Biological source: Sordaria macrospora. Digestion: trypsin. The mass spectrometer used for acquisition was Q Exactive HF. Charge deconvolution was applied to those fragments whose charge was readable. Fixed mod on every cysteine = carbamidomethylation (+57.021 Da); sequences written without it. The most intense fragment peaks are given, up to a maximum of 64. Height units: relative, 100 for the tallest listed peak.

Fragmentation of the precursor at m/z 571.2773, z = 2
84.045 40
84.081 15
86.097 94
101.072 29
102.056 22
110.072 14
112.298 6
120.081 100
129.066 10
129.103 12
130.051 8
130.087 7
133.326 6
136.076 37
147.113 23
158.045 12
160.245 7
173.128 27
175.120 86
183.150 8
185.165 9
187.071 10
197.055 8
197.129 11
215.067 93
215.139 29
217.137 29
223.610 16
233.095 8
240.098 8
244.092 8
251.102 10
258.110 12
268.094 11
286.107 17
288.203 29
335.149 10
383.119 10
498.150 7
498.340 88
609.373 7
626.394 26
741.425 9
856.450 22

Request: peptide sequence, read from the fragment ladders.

The 2+ precursor at m/z 571.2773 corresponds to a neutral mass of 1140.540 Da.

y series (read from the C-terminus; start 19.018, water plus a proton):
y1 175.120: +156.102 = R
y2 288.203: +113.083 = L/I
y4 498.340: +210.137 = possibly L/I + P
y5 626.394: +128.054 = Q
y6 741.425: +115.031 = D
y7 856.450: +115.025 = D
From the last y ion up to MH+: 285.10 = a gap that this step does not resolve

b ions: N-terminus first, starting mass one proton (1.007):
b1 158.045: +157.038 = E with the terminal +27.99
b2 215.067: +57.022 = G
b3 286.107: +71.040 = A

Sequence with mass gaps: [Formyl]-EGADDQ[210.137 Da]LR. L stands for leucine or isoleucine, which have the same mass.

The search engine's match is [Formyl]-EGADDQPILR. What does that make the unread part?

210.137 = PI (calculated 210.137)
Peptide mass: 1140.541 Da (calculated).

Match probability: 85%
Annotated peaks:
84.045,immonium E-H2O
86.097,immonium L/I
101.072,immonium Q
102.056,immonium E
129.066,internal GA
130.051,a1
158.045,b1
175.120,y1
187.071,a2
197.055,b2-H2O
215.067,b2
244.092,internal DQ
258.110,a3
268.094,b3-H2O
286.107,b3
288.203,y2
383.119,b4-H2O
498.150,b5-H2O
498.340,y4
609.373,y5-NH3
626.394,y5
741.425,y6
856.450,y7